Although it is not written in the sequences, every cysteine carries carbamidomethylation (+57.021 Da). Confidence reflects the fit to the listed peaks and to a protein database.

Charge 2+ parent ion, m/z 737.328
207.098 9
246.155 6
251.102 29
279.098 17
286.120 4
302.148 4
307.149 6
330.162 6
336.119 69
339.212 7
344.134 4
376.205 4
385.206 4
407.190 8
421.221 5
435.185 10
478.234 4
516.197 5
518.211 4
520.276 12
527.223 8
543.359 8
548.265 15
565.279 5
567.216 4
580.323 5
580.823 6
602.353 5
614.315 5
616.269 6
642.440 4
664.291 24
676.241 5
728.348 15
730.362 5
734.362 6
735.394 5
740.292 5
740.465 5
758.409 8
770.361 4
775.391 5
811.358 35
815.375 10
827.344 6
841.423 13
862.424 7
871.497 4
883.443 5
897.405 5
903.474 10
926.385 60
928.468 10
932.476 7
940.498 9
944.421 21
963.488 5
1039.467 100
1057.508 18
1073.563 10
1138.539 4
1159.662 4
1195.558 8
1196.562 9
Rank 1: DYGVLDFDSTDAR, probability 99%
Formula: C63H92N16O25; Calculated monoisotopic mass: 1472.6420 Da; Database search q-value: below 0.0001; Precursor neutral mass: 1472.641 Da; Order not shown by the fragments: D1-Y2, D8-D11, A12-R13
Annotation: y9+ = 1039.467 | b3+ = 336.119 | y8+ = 926.385 | y7+ = 811.358 | a2+ = 251.102 | y6+ = 664.291 | b2+ = 279.098 | b4+ = 435.185 | y11+ iso1 = 1196.562 | y11+ = 1195.558 | a4+ = 407.190 | y2+ = 246.155 | y10+ = 1138.539 | int(GVLD) = 385.206

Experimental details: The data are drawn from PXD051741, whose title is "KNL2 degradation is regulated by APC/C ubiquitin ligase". Sample from Arabidopsis thaliana. The sample: extract: IgG bead affinity purification, in-gel tryptic digest. The digestion used trypsin. Spectra were acquired on maXis.